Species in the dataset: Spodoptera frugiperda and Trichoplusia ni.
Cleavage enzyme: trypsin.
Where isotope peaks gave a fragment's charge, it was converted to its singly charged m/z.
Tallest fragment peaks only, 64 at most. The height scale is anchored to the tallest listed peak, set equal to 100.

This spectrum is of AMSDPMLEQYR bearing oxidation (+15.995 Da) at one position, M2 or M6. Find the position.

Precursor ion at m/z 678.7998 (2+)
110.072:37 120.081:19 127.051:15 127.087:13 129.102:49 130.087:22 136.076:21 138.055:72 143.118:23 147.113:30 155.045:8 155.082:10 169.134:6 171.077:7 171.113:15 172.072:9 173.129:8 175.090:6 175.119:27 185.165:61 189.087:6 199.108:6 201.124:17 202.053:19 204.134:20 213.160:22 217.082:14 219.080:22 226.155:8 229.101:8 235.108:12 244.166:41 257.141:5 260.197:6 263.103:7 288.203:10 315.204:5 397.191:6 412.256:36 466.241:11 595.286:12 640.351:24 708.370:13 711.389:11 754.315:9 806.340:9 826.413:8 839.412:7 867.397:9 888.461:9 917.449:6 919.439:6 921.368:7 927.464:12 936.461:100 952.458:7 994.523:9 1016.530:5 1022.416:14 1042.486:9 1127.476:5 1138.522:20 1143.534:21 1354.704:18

Placement on M2 fits b2 at 219.080, y7 at 936.461 and y9 at 1138.522; placement on M6 does not. Site assignment: M2 (AM[Oxidation]SDPMLEQYR).

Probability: 99%
Fragment annotation: y7 (936.461); y1 (175.119); b2 (219.080); immonium Y (136.076); y9 (1138.522); y5 (708.370); y4 (595.286); y3 (466.241); b2-CH4SO (155.082); y6 (839.412); y7-NH3 (919.439)